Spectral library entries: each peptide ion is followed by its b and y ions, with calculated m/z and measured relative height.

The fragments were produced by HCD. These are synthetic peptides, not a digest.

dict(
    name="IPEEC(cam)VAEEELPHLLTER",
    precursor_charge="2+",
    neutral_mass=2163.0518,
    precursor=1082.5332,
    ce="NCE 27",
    peak_list=[(175.119, 11, "y1"), (211.144, 7, "b2"), (304.162, 6, "y2"), (340.187, 4, "b3"), (405.209, 15, "y3"), (469.229, 9, "b4"), (518.293, 19, "y4"), (629.260, 17, "b5"), (631.377, 12, "y5"), (728.328, 23, "b6"), (768.436, 8, "y6"), (799.365, 12, "b7"), (848.422, 8, "y14^2+"), (865.489, 100, "y7"), (912.943, 8, "y15^2+"), (928.408, 14, "b8"), (977.465, 11, "y16^2+"), (978.573, 24, "y8"), (1025.991, 66, "y17^2+"), (1057.451, 8, "b9"), (1107.616, 22, "y9"), (1186.493, 26, "b10"), (1236.658, 34, "y10"), (1299.577, 17, "b11"), (1365.701, 23, "y11"), (1436.738, 50, "y12"), (1533.689, 7, "b13"), (1535.806, 11, "y13"), (1646.773, 10, "b14"), (1695.837, 12, "y14"), (1759.857, 5, "b15"), (1824.880, 6, "y15"), (1953.922, 7, "y16"), (1989.947, 3, "b17")]
)

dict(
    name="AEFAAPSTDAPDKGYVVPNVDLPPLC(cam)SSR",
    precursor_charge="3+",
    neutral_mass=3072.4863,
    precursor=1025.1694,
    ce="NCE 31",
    peak_list=[(175.119, 2, "y1"), (201.087, 17, "b2"), (262.151, 1, "y2"), (348.155, 28, "b3"), (349.183, 2, "y3"), (360.179, 2, "y6^2+"), (408.705, 16, "y7^2+"), (419.193, 20, "b4"), (490.230, 10, "b5"), (509.214, 4, "y4"), (587.282, 1, "b6"), (622.298, 2, "y5"), (677.843, 7, "y12^2+"), (719.350, 13, "y6"), (727.377, 1, "y13^2+"), (775.362, 1, "b8"), (816.403, 100, "y7"), (890.389, 1, "b9"), (929.487, 43, "y8"), (951.001, 2, "y17^2+"), (961.426, 2, "b10"), (1044.514, 24, "y9"), (1057.041, 4, "y19^2+"), (1092.560, 4, "y20^2+"), (1143.583, 8, "y10"), (1200.597, 1, "y22^2+"), (1244.113, 1, "y23^2+"), (1257.626, 5, "y11"), (1292.639, 14, "y24^2+"), (1328.158, 2, "y25^2+"), (1354.678, 53, "y12"), (1358.622, 1, "b14"), (1453.747, 7, "y13"), (1552.815, 2, "y14"), (1620.754, 1, "b16"), (1719.822, 3, "b17"), (1772.900, 2, "y16")]
)

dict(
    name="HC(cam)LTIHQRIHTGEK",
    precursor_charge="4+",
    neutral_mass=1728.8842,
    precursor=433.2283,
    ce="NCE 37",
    peak_list=[(147.113, 45, "y1"), (256.618, 12, "b4^2+"), (276.155, 8, "y2"), (286.145, 2, "y5^2+"), (298.097, 100, "b2"), (333.177, 26, "y3"), (349.515, 6, "b8^3+"), (369.200, 10, "y9^3+"), (381.689, 5, "b6^2+"), (387.210, 5, "b9^3+"), (411.181, 33, "b3"), (420.738, 5, "y7^2+"), (432.896, 10, "b10^3+"), (434.225, 30, "y4"), (445.719, 3, "b7^2+"), (466.579, 2, "b11^3+"), (484.767, 19, "y8^2+"), (485.586, 7, "b12^3+"), (512.229, 28, "b4"), (523.769, 24, "b8^2+"), (528.600, 3, "b13^3+"), (553.297, 43, "y9^2+"), (571.283, 8, "y5"), (580.311, 14, "b9^2+"), (609.839, 5, "y10^2+"), (625.313, 15, "b5"), (648.841, 6, "b10^2+"), (660.363, 9, "y11^2+"), (684.367, 4, "y6"), (762.372, 4, "b6"), (968.527, 9, "y8"), (1105.586, 3, "y9")]
)

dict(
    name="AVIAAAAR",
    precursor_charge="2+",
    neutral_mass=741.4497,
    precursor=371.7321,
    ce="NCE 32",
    peak_list=[(171.113, 36, "b2"), (175.119, 49, "y1"), (246.156, 5, "y2"), (284.197, 6, "b3"), (317.193, 15, "y3"), (388.230, 52, "y4"), (459.267, 100, "y5"), (572.352, 72, "y6")]
)

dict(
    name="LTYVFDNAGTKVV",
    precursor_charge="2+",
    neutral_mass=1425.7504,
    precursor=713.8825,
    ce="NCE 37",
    peak_list=[(118.086, 9, "y1"), (215.139, 100, "b2"), (217.155, 23, "y2"), (345.250, 56, "y3"), (378.202, 27, "b3"), (446.297, 14, "y4"), (477.271, 8, "b4"), (503.319, 26, "y5"), (574.356, 20, "y6"), (688.399, 24, "y7"), (803.426, 26, "y8"), (950.494, 66, "y9"), (1049.563, 31, "y10"), (1212.626, 16, "y11"), (1313.674, 5, "y12")]
)